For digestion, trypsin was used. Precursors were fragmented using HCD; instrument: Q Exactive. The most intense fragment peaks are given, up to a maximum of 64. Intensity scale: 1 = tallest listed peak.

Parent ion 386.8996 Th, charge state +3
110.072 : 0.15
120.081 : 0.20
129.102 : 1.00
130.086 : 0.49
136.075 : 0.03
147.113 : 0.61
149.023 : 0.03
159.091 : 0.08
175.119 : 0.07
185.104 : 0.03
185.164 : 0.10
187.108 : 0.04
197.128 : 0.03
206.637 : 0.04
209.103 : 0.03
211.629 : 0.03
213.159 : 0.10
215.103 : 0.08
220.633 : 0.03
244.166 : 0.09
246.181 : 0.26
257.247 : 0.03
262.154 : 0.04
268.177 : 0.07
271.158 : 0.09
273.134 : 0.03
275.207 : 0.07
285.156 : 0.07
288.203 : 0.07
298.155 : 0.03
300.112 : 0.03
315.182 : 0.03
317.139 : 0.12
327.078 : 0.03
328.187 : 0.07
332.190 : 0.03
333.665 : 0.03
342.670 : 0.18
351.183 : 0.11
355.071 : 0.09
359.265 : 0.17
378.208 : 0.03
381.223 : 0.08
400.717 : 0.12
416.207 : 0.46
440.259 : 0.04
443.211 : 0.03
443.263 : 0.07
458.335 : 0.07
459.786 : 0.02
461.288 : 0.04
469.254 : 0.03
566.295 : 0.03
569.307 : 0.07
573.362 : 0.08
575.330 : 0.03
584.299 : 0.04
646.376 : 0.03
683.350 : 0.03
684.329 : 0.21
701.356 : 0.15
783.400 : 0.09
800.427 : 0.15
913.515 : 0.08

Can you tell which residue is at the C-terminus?
Lysine, symbol K.

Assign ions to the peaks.
129.102 y1-H2O; 147.113 y1; 130.086 y1-NH3; 246.181 y2; 684.329 b6-NH3; 342.670 b6-NH3(2+); 359.265 y3; 701.356 b6; 800.427 b7; 400.717 b7(2+); 351.183 b6(2+); 185.164 int VL-CO; 213.159 int VL; 783.400 b7-NH3; 215.103 int DV; 573.362 y5; 381.223 precursor-NH3(3+); 913.515 b8; 328.187 int DVL; 569.307 b5-NH3; 268.177 b2-NH3; 285.156 b5-NH3(2+); 458.335 y4; 440.259 b4-NH3; 187.108 int DV-CO; 683.350 b6-H2O; 220.633 b4-NH3(2+)

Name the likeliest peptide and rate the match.
KRATEDVLVK, very strong, 99%

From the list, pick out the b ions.
b6, b7 and b8.

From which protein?
Calsyntenin-1 (CLSTN1, O94985), residues 245 to 254.

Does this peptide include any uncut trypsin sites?
Number missed: 2, directly after K1 and R2.

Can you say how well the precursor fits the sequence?
Compared with the calculated m/z (386.8996), the error amounts to +0.1 ppm.